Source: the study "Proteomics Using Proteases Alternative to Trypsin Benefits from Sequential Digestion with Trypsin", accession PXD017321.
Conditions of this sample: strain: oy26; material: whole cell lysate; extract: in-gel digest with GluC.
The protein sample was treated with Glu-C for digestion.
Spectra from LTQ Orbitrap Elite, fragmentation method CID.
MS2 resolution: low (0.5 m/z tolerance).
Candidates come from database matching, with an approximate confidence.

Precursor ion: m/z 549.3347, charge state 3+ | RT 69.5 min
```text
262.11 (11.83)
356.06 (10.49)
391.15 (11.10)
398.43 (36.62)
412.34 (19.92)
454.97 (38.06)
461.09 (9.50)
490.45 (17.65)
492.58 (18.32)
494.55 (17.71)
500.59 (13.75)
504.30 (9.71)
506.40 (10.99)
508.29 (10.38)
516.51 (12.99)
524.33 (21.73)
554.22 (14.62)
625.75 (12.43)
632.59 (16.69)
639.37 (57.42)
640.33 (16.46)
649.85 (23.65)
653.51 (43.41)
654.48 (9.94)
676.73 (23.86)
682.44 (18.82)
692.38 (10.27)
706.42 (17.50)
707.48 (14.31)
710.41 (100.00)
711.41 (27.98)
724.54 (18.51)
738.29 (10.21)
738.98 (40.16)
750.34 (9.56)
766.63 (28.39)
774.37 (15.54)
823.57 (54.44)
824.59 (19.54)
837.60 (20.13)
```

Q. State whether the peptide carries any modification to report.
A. No, none.

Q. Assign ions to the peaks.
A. 524.33 [y4], 639.37 [y5 +D], 710.41 [y6 +A], 454.97 [y12³⁺], 676.73 [b13²⁺], 750.34 [b14²⁺ +F], 692.38 [y6-H2O], 356.06 [b7²⁺ or y6²⁺], 516.51 [y9-H2O²⁺ or y14³⁺], 823.57 [y7 or b8], 640.33 [y5+i], 711.41 [y6+i]

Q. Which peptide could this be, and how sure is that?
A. VALKKGIIIADTKFE, 0.99

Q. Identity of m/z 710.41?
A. Ion y6 is the peak at m/z 710.41: the last 6 residues (ADTKFE), charge 1+.

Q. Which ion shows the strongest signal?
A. m/z 710.41 corresponds to y6, i.e. the last 6 residues (ADTKFE), charge 1+.